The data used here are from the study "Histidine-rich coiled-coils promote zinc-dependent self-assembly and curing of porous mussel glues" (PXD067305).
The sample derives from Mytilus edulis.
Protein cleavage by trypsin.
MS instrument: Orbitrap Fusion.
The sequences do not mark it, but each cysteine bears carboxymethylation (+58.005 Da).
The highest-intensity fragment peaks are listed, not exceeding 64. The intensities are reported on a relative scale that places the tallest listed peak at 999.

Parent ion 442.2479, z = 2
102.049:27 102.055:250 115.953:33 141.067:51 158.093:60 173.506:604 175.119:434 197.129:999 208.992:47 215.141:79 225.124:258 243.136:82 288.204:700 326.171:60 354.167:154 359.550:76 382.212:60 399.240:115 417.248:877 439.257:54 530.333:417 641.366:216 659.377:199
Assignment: [Gln->pyro-Glu]-QLEIEIR (confidence 0.99)
Molecular formula: C39H66N10O13
Theoretical neutral mass: 882.4811 Da
Error: +0.2 ppm
Intensity explained: 84%
Bonds covered: 5 of 6
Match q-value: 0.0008
Species: Mytilus edulis
Precursor neutral mass: 882.481 Da
Fragment annotation: 102.055 (imm E), 158.093 (y1-NH3), 175.119 (y1), 197.129 (a2), 215.141 (int LE-CO), 225.124 (b2), 243.136 (int LE), 288.204 (y2), 326.171 (a3), 354.167 (b3), 399.240 (y3-H2O), 417.248 (y3), 530.333 (y4), 641.366 (y5-H2O), 659.377 (y5)